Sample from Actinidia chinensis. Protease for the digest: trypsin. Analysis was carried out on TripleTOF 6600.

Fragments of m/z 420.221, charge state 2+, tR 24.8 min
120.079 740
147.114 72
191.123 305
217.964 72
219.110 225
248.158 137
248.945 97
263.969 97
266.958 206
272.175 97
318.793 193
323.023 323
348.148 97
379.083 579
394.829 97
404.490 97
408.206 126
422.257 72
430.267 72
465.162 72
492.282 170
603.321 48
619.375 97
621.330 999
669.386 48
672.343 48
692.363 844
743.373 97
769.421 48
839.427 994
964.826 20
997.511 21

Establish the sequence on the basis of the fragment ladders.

Precursor at m/z 420.221 and 2+, hence neutral mass 838.427 Da.

y series, C-terminal end first, starting from the mass of water plus a proton (19.018):
y1 147.114: +128.096 = K
y2 248.158: +101.044 = T
y4 492.282: +244.124 = a mass that would fit F + P, or L/I + M
y5 621.330: +129.048 = E
y6 692.363: +71.033 = A
From the last y ion to the whole peptide (MH+): 147.07 = F

Reading, N- to C-terminus: FAE[244.124]TK (unresolved stretches are given as masses).

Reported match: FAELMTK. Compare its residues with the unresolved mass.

244.124: LM, 244.125 by calculation
Whole peptide: calculated 838.426 Da, measured 838.427.

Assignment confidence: secure, 99%
Assignments:
120.079 → F immonium
147.114 → y1
219.110 → b2
248.158 → y2
492.282 → y4
603.321 → y5-H2O
621.330 → y5
692.363 → y6
839.427 → parent